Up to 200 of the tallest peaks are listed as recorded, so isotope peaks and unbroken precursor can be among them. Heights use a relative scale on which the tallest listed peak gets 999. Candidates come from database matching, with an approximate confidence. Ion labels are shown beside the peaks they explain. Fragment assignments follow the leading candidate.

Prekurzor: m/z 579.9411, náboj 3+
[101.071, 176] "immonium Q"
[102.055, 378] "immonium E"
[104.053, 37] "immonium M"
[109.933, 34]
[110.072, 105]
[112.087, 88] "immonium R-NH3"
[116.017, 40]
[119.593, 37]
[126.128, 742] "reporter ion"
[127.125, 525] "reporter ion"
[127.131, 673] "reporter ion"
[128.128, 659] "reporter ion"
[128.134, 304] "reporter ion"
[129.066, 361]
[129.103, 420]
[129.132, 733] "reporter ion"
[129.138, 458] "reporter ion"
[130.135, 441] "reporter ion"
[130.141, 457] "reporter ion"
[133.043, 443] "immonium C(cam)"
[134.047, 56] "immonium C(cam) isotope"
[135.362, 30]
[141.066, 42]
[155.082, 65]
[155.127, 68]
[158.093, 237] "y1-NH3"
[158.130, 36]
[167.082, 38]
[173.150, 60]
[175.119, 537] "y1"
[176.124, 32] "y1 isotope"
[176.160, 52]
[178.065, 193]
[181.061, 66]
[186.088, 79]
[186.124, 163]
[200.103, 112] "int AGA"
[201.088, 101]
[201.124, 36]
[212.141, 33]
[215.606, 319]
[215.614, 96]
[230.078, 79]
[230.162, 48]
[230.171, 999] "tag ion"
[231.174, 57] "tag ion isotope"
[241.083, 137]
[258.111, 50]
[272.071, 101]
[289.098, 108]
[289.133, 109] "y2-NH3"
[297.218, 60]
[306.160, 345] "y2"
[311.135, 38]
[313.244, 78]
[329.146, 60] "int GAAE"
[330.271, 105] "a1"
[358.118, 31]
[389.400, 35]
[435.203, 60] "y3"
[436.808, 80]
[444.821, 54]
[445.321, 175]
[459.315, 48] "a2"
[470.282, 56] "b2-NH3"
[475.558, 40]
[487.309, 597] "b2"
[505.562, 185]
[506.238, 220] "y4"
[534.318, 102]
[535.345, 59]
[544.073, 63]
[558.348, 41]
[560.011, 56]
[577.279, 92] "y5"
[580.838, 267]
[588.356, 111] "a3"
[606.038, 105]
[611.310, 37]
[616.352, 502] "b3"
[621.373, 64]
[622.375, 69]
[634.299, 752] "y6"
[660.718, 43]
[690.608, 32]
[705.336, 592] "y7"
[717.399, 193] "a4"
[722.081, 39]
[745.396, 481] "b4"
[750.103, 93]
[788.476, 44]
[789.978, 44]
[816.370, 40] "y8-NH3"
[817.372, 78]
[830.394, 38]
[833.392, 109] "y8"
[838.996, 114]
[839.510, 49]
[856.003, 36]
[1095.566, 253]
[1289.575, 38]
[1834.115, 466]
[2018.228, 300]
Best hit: K[TMT6plex]EEEC[Carbamidomethyl]QAGAAEMR
How sure: firm
Calculated monoisotopic mass: 1736.8025 Da
Precursor mass error: -0.6 ppm
Share of listed intensity explained: 67%
Backbone bonds with an ion: 11 of 12
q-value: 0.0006
Taxon: Homo sapiens
Residues whose order the peaks leave open: K1-E2

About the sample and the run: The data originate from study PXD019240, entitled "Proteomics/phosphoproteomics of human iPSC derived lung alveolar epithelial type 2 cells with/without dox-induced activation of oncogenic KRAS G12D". The analysed material came from Homo sapiens. Sample conditions: strain: iPSC line with NKX2-1 GFP and SFTPC tdTomato reporters; material: iPSC-derived alveolar epithelial type 2 cells; genotype: doxycycline-inducible KRAS G12D in AAVS1; extract: whole proteome; tmt mix: doxycycline vs vehicle. The digesting enzyme was trypsin. Instrument of acquisition: Q Exactive HF-X. Note that fragments of known charge are reported as if singly charged.